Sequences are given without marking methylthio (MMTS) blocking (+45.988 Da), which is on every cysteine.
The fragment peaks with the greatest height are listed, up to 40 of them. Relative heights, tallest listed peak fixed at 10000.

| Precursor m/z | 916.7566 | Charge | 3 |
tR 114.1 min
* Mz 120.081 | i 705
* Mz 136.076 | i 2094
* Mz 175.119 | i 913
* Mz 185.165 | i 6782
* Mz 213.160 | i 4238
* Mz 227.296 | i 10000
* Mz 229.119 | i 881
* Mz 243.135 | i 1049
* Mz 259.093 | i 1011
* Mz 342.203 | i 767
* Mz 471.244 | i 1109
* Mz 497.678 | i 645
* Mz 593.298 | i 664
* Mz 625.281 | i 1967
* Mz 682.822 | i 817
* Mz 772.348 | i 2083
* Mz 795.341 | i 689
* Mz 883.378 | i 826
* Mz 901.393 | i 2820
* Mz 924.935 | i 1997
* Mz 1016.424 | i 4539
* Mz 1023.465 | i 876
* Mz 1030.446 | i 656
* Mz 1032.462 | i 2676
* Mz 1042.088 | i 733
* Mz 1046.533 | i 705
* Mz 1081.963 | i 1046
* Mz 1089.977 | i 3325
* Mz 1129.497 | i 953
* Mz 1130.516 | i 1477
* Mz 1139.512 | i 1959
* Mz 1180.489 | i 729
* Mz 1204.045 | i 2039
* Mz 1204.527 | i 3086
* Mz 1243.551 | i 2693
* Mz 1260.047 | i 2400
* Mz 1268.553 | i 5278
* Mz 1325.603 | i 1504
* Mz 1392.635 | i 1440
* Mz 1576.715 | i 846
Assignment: VLEEVDTDRDGYINLDEFSTLCR (near certain, 99%)
Mods: only the fixed ones; Formula: C116H182N30O43S2; Share of listed intensity explained: 69%; Protein: Probable calcium-binding protein CML27 (CML27, Q9LE22); Position in protein: 63-85; Protein's organism: Arabidopsis thaliana; Stretches of unproven order: V1-L2, T7-D10, G11-Y12, S19-C22
Fragment assignments:
y1: 175.119
y5: 625.281
y6: 772.348
y7: 901.393
y8: 1016.424
y9: 1129.497
y10: 1243.551
y13: 1576.715
y17^2: 1032.462
y18^2: 1089.977
y19^2: 1139.512
y21^2: 1268.553
b2: 213.160
b3: 342.203
b4: 471.244
b12: 1392.635
y7-18: 883.378
y17-18^2: 1023.465
y19-18^2: 1130.516
y21-17^2: 1260.047
a2: 185.165
int(EV): 229.119
int(LE): 243.135
int(EE): 259.093
immonium F: 120.081
immonium Y: 136.076

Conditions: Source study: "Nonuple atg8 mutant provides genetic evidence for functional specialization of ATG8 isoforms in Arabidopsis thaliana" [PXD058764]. The sample derives from Arabidopsis thaliana. Sample conditions: strain: Col-0; material: seedlings, 7-day-old; extract: streptavidin pull-down of biotinylated proteins, on-bead trypsin digest. The digestion used trypsin. Fragmentation by HCD; spectra measured on Orbitrap Exploris 480.